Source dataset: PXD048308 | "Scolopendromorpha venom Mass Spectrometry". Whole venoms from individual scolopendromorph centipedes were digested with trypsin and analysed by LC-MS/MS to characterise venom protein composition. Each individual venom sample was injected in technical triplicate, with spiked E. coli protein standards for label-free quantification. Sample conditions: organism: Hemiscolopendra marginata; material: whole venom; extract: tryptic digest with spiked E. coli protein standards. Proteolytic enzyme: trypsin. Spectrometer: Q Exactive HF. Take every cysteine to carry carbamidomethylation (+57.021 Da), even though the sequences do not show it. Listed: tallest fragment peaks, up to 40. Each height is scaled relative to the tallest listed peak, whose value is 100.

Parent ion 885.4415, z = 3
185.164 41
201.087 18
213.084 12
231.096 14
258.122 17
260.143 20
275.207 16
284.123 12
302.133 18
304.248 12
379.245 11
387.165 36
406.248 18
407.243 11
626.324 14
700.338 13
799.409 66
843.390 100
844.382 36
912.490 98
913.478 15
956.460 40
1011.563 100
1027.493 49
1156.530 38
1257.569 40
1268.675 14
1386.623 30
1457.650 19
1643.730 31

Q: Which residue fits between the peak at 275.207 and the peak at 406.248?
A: The two peaks differ by 131.041; this matches methionine (M), residue mass 131.040.

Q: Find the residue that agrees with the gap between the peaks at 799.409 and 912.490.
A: The gap comes to 113.081. The residue that fits is leucine or isoleucine (L/I), residue mass 113.084.

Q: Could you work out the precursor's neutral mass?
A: It is 2653.303 Da, since (m/z − 1.00728) × 3 gives that value.

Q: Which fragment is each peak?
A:
275.207  y2
406.248  y3
626.324  y5
843.390  y7
956.460  y8
1027.493  y9
1156.530  y10
1386.623  y12
1457.650  y13
1643.730  y14
407.243  b4
799.409  b7
912.490  b8
1011.563  b9
1268.675  b11
185.164  a2
379.245  a4
201.087  internal AE
213.084  internal ET-H2O
231.096  internal ET
258.122  internal WA
260.143  internal MK
284.123  internal AET-H2O
302.133  internal AET
387.165  internal WAE

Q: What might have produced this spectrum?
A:
1) VIGHYTQLVWAETEAIGCGYMKK | confident, 99%

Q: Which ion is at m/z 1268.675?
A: mz=1268.675; ion=b11; description=the first 11 residues (VIGHYTQLVWA), charge 1+

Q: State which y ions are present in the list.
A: y2, y3, y5, y7, y8, y9, y10, y12, y13 and y14.